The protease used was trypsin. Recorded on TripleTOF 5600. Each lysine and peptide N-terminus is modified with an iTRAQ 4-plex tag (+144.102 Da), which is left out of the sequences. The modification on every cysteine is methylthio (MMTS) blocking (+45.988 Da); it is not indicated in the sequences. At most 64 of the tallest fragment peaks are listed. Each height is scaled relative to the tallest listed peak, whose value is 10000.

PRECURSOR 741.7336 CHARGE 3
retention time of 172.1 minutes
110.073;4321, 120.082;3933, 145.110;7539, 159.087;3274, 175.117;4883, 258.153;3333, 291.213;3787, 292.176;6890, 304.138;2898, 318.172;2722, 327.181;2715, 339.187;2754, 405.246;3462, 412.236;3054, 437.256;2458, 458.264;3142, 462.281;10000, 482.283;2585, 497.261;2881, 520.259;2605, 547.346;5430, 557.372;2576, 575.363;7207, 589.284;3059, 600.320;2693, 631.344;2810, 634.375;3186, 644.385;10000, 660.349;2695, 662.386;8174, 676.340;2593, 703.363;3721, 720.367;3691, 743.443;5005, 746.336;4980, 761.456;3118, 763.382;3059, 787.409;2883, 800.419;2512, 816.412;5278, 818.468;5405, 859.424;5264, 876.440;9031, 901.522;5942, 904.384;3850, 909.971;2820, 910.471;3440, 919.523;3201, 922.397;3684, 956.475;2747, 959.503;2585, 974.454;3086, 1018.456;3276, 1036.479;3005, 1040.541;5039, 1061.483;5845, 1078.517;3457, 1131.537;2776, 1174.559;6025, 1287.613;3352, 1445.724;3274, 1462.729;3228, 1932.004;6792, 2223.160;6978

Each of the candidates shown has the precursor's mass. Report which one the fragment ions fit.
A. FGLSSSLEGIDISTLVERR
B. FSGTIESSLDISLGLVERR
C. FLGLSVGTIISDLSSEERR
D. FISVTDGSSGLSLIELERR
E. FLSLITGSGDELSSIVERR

C, FLGLSVGTIISDLSSEERR. b and y ion matches: 4 for A, 3 for B, 15 for C, 4 for D and 4 for E.

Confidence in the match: 0.99
Identified fragments: 120.082 imm. F, 175.117 y1, 292.176 b1, 462.281 b3, 575.363 b4, 644.385 b5-H2O, 662.386 b5, 676.340 y5, 703.363 y12^2+, 743.443 b6-H2O, 746.336 y6-NH3, 761.456 b6, 763.382 y6, 816.412 y15-NH3^2+, 818.468 b7, 859.424 y7-NH3, 876.440 y7, 901.522 b8-H2O, 909.971 y17^2+, 910.471 y17^2+ M+1, 919.523 b8, 974.454 y8-NH3, 1061.483 y9-NH3, 1078.517 y9, 1174.559 y10-NH3, 1445.724 y13-NH3, 1462.729 y13, 1932.004 y18